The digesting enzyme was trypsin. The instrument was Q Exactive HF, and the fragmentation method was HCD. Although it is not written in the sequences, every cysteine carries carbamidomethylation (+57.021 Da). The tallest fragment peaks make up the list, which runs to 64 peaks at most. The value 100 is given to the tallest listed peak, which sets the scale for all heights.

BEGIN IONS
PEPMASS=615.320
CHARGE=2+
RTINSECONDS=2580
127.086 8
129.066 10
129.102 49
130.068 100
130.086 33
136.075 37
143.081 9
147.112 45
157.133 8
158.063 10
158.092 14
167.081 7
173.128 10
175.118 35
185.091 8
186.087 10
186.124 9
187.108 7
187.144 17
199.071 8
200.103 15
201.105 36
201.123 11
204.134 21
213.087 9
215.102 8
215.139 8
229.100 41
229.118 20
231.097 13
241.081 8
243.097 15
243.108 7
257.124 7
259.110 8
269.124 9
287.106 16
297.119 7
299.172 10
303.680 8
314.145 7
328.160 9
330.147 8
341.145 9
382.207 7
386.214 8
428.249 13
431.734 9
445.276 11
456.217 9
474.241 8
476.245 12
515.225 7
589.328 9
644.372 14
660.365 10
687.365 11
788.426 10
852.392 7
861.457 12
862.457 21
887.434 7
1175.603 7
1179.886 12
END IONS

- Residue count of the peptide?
  Residue count: 12.

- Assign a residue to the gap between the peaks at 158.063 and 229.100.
  The gap amounts to 71.037; the matching residue is alanine (A) at residue mass 71.037.

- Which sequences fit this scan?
  #1 (+26)-MATNAAAQNAIK (confidence 90%)

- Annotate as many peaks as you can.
  y1-H2O+ at 129.102, a1+ at 130.068, y1-NH3+ at 130.086, y1+ at 147.112, b1+ at 158.063, a2+ at 201.105, b2+ at 229.100, internal NAA at 257.124, internal NAI at 299.172, internal AQN at 314.145, internal NAAA at 328.160, b3+ at 330.147, y4-NH3+ at 428.249, y4+ at 445.276, b5+ at 515.225, y6+ at 644.372

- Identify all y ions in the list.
  y1, y4 and y6.

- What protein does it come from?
  Talin-1 (TLN1, Q9Y490), residues 899 to 910.

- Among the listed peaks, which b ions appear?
  b1, b2, b3 and b5.